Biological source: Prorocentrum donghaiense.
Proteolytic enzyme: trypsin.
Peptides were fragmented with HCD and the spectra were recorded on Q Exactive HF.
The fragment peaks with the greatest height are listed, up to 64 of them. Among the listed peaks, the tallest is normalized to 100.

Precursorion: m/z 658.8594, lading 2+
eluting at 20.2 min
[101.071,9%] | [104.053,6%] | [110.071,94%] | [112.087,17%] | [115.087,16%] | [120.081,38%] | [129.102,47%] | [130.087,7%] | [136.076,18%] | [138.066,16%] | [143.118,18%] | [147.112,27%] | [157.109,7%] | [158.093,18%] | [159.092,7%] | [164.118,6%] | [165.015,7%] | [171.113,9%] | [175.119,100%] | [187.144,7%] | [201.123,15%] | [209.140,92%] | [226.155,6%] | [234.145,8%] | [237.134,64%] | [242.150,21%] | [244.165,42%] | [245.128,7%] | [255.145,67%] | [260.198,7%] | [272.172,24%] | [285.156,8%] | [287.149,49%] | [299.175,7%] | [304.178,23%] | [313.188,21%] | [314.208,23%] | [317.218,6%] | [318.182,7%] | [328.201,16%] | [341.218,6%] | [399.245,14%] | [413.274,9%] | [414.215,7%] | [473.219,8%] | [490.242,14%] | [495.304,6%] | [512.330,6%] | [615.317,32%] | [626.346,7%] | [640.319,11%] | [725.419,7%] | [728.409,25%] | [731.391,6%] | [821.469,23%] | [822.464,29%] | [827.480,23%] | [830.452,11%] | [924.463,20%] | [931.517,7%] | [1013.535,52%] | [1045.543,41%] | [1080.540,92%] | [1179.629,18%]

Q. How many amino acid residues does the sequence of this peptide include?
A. It has 12 residues.

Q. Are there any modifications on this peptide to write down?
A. The answer is no.

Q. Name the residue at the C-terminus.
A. R = arginine.

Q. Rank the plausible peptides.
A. FRGEVIGATNPR
Estimated confidence: confident
Also possible: n/a

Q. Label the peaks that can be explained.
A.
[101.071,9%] ? | [104.053,6%] ? | [110.071,94%] ? | [112.087,17%] imm(R-17) | [115.087,16%] ? | [120.081,38%] imm(F) | [129.102,47%] ? | [130.087,7%] ? | [136.076,18%] ? | [138.066,16%] ? | [143.118,18%] ? | [147.112,27%] ? | [157.109,7%] y1-18 | [158.093,18%] y1-17 | [159.092,7%] ? | [164.118,6%] ? | [165.015,7%] ? | [171.113,9%] ? | [175.119,100%] y1 | [187.144,7%] ? | [201.123,15%] ? | [209.140,92%] ? | [226.155,6%] ? | [234.145,8%] ? | [237.134,64%] ? | [242.150,21%] int(IGA) | [244.165,42%] ? | [245.128,7%] ? | [255.145,67%] y2-17 | [260.198,7%] ? | [272.172,24%] y2 | [285.156,8%] ? | [287.149,49%] b2-17 | [299.175,7%] ? | [304.178,23%] b2 | [313.188,21%] ? | [314.208,23%] ? | [317.218,6%] ? | [318.182,7%] ? | [328.201,16%] ? | [341.218,6%] int(VIGA) | [399.245,14%] ? | [413.274,9%] ? | [414.215,7%] ? | [473.219,8%] b4-17 | [490.242,14%] b4 | [495.304,6%] ? | [512.330,6%] ? | [615.317,32%] y6 | [626.346,7%] ? | [640.319,11%] ? | [725.419,7%] ? | [728.409,25%] y7 | [731.391,6%] ? | [821.469,23%] ? | [822.464,29%] ? | [827.480,23%] y8 | [830.452,11%] b8 | [924.463,20%] ? | [931.517,7%] b9 | [1013.535,52%] y10 | [1045.543,41%] b10 | [1080.540,92%] ? | [1179.629,18%] ?

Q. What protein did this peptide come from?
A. Nucleoside-diphosphate kinase (PCOR1329_LOCUS77042, A0ABN9XMH6, Prorocentrum cordatum), residues 199 to 210.

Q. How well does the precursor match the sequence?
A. The deviation from the calculated m/z of 658.8571 is +3.5 ppm.

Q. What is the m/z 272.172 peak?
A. m/z: 272.172 | Ion: y2 | Description: the last 2 residues (PR), charge 1+